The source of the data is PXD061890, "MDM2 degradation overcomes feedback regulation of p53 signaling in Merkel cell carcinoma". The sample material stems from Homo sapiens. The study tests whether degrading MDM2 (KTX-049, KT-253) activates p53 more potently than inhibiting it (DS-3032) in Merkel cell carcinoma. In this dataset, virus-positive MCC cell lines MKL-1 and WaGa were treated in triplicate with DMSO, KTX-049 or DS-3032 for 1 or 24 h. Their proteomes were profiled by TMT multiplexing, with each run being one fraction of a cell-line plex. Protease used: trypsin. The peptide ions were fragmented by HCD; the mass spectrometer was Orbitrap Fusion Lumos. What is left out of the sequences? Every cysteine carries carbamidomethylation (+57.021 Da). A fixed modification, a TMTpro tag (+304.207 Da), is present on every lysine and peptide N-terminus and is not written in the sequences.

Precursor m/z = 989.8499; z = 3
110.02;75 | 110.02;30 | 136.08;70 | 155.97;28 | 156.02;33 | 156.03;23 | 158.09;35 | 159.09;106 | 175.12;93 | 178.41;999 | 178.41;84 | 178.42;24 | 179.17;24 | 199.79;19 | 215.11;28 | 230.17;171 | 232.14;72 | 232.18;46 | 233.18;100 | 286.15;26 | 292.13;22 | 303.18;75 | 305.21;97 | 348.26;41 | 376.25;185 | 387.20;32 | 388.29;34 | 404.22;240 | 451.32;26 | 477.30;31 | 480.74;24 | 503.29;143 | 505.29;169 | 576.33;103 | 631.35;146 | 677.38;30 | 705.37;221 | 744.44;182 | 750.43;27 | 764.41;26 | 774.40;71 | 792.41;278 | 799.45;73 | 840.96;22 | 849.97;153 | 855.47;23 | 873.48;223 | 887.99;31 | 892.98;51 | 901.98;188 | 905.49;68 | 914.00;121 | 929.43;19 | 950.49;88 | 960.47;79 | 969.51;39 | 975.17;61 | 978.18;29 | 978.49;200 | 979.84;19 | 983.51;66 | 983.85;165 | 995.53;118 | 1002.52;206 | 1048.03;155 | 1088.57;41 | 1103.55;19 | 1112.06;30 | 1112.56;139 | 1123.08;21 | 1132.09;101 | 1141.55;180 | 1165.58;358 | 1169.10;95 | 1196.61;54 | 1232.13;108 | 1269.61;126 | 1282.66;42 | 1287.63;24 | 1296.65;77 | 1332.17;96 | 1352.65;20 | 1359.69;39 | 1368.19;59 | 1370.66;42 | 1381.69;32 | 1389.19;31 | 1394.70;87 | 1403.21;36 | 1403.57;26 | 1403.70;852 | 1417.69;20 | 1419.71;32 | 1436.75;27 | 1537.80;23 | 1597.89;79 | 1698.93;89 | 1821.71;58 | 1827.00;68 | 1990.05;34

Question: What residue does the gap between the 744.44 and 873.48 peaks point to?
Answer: Gap 129.04: glutamate (E), residue mass 129.04.

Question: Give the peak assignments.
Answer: 136.08 is imm Y; 158.09 is y1-NH3; 159.09 is imm W; 175.12 is y1; 215.11 is y2-NH3; 232.14 is y2; 286.15 is y3-NH3; 292.13 is YQ internal; 303.18 is y3; 305.21 is intact tag; 348.26 is a1; 376.25 is b1; 387.20 is y4-NH3; 404.22 is y4; 477.30 is a2; 503.29 is y5; 505.29 is b2; 576.33 is b3; 631.35 is y6; 677.38 is a4; 705.37 is b4; 744.44 is y7; 764.41 is a5; 774.40 is b5-H2O; 792.41 is b5; 799.45 is y11^2; 840.96 is y12-H2O^2; 849.97 is y12^2; 855.47 is y8-H2O; 873.48 is y8; 892.98 is b10-H2O^2; 901.98 is b10^2; 905.49 is y13-NH3^2; 914.00 is y13^2; 950.49 is a6; 960.47 is b6-H2O; 978.49 is b6; 983.51 is b11^2; 983.85 is precursor-H2O^3; 995.53 is y14^2; 1002.52 is y9; 1048.03 is b12^2; 1088.57 is y15^2; 1103.55 is b13-H2O^2; 1112.56 is b13^2; 1123.08 is y16-H2O^2; 1132.09 is y16^2; 1141.55 is b7; 1165.58 is y10; 1169.10 is b14^2; 1196.61 is y17^2; 1232.13 is y18^2; 1269.61 is b8; 1282.66 is b16^2; 1287.63 is y19-H2O^2; 1296.65 is y19^2; 1352.65 is b9-H2O; 1359.69 is b18-H2O^2; 1370.66 is b9; 1597.89 is y11; 1698.93 is y12; 1827.00 is y13; 1990.05 is y14

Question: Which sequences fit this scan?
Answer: AEAESWYQTKYEELQVTAGR 99%